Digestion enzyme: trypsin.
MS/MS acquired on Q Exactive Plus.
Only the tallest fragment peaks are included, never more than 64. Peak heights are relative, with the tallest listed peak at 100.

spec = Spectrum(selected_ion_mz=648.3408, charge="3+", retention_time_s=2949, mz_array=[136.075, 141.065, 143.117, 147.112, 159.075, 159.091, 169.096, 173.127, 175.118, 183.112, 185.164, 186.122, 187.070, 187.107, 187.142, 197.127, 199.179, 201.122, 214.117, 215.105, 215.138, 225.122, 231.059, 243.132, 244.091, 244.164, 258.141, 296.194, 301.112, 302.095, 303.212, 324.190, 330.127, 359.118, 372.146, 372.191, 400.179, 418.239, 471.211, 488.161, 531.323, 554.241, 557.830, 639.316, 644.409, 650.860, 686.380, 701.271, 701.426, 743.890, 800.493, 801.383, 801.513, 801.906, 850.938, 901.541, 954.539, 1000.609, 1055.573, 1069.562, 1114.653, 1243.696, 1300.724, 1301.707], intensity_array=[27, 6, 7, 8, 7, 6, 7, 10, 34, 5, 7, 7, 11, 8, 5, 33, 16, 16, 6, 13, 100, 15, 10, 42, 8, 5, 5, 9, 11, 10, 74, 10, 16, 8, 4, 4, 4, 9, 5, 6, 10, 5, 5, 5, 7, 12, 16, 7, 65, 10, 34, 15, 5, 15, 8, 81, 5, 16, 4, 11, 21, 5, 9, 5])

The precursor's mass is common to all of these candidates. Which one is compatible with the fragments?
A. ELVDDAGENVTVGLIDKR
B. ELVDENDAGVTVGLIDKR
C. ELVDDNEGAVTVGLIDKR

A, namely ELVDDAGENVTVGLIDKR.

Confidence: 99%
Peak identities: 159.075 -> int. DA-CO | 173.127 -> int. VT-CO | 175.118 -> y1+ | 183.112 -> int. VT-H2O | 186.122 -> int. NV-CO | 187.070 -> int. DA | 201.122 -> int. VT | 214.117 -> int. NV | 215.138 -> a2+ | 225.122 -> b2-H2O+ | 231.059 -> int. DD | 243.132 -> b2+ | 244.091 -> int. EN | 258.141 -> int. TVG | 301.112 -> int. GEN | 302.095 -> int. DDA | 303.212 -> y2+ | 324.190 -> b3-H2O+ | 330.127 -> int. VDD | 359.118 -> int. DDAG | 400.179 -> int. GENV | 418.239 -> y3+ | 531.323 -> y4+ | 554.241 -> b5-H2O+ | 557.830 -> y10++ | 644.409 -> y5+ | 650.860 -> y12++ | 686.380 -> y13++ | 701.426 -> y6+ | 743.890 -> y14++ | 800.493 -> y7+ | 850.938 -> y16++ | 901.541 -> y8+ | 1000.609 -> y9+ | 1114.653 -> y10+ | 1243.696 -> y11+ | 1300.724 -> y12+